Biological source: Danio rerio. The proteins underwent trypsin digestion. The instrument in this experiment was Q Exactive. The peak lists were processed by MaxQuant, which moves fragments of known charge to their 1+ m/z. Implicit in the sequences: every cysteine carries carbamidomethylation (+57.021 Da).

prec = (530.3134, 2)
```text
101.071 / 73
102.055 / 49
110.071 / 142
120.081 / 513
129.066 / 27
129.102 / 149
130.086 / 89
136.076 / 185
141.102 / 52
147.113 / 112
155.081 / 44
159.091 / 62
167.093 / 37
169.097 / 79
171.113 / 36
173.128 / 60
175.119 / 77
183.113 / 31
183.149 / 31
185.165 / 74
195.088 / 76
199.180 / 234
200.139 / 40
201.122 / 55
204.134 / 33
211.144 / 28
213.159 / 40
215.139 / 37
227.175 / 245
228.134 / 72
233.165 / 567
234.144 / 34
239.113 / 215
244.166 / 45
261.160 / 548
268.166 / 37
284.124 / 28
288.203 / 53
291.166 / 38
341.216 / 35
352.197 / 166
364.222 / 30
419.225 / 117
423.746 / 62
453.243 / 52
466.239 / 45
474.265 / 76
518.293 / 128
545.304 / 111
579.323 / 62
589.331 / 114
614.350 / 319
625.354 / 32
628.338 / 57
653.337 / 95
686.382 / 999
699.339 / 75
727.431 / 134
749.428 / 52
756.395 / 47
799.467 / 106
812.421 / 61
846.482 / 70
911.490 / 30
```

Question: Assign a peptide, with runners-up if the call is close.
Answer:
1. FLLPAVGQSK | 0.99

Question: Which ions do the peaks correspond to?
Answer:
- imm(Q), 101.07
- imm(F), 120.08
- y1-H2O, 129.10
- y1-NH3, 130.09
- internal-PA-CO, 141.10
- y1, 147.11
- internal-PA, 169.10
- internal-AV, 171.11
- internal-LP-CO, 183.15
- internal-LL-CO, 199.18
- internal-LP, 211.14
- internal-LL, 227.18
- internal-AVG, 228.13
- a2, 233.17
- y2, 234.14
- b2, 261.16
- internal-PAV, 268.17
- y4, 419.23
- internal-PAVGQ, 453.24
- y5, 518.29
- y6, 589.33
- y7, 686.38
- y8, 799.47